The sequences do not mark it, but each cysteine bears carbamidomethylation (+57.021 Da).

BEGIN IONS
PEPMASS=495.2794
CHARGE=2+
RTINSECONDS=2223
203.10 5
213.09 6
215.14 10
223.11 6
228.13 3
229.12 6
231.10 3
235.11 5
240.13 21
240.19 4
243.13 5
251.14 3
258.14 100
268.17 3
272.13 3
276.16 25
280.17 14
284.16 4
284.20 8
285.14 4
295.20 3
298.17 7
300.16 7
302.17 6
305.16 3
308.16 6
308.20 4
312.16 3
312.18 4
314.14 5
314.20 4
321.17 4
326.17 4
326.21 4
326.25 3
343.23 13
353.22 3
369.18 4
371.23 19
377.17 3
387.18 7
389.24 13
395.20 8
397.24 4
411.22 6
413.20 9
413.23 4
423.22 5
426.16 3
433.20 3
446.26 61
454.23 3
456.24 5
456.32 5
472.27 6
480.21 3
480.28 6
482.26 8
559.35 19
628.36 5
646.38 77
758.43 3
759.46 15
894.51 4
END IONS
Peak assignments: 276.16 y2 +EK, 389.24 y3 +L, 446.26 y4 +G, 559.35 y5 +L, 646.38 y6 +S, 759.46 y7 +I, 231.10 b2 +ET, 258.14 y2-H2O, 371.23 y3-H2O, 628.36 y6-H2O, 213.09 b2-H2O, 326.17 b3-H2O, 413.20 b4-H2O, 203.10 a2, 215.14 int TI, 243.13 int LE, 284.16 int TIS-H2O, 284.20 int LGL, 300.16 int GLE, 302.17 int TIS
Leading candidate: ETISLGLEK (prob. 99%)
Mass error: +0.2 ppm | Matched intensity: 64% | Cleavages seen: 6 of 8 | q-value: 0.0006 | Neutral mass: 988.544 Da

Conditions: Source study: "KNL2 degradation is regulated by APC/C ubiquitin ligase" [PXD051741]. In terms of species, the sample is from Arabidopsis thaliana. Recorded for this sample: extract: IgG bead affinity purification, in-gel tryptic digest. The protease used was trypsin. The experiment used maXis as its mass spectrometer.